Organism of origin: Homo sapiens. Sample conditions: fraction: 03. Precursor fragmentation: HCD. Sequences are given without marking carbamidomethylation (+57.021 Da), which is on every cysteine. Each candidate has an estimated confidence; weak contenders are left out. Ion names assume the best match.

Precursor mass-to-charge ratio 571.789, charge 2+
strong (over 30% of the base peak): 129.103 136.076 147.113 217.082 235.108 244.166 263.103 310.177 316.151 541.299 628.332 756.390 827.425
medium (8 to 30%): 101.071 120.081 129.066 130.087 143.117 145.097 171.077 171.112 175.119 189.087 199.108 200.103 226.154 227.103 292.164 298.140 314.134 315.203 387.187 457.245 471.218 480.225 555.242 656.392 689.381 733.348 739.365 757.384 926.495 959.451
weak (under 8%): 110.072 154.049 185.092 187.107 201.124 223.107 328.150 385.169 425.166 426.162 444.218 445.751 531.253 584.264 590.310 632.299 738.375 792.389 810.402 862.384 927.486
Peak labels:
ion	m/z
b2	217.082
y8	827.425
y1	147.113
y1-H2O	129.103
y6	628.332
y2	244.166
b3	316.151
y7	756.390
y5	541.299
a2	189.087
y1-NH3	130.087
y9	926.495
internal PE	227.103
y7-NH3	739.365
y3	315.203
imm(Q)	101.071
b3-H2O	298.140
internal PE-CO	199.108
internal VA	171.112
internal SPE	314.134
internal AQ	200.103
internal VA-CO	143.117
y2-H2O	226.154
b4	387.187
b6-H2O	584.264
internal SPEA	385.169
internal SP	185.092
y7-H2O	738.375
y8-NH3	810.402
Best candidate: TDVAQSPEAPK (very high, 99%)
Chemical formula: C48H79N13O19
Theoretical neutral mass: 1141.5615 Da
Intensity explained: 58%
Bonds covered: 8 of 10
Source protein: Ribosome-binding protein 1 (RRBP1, Q9P2E9)
Location: 610-620
Species: Homo sapiens
Residues whose order the peaks leave open: T1-D2, P7-E8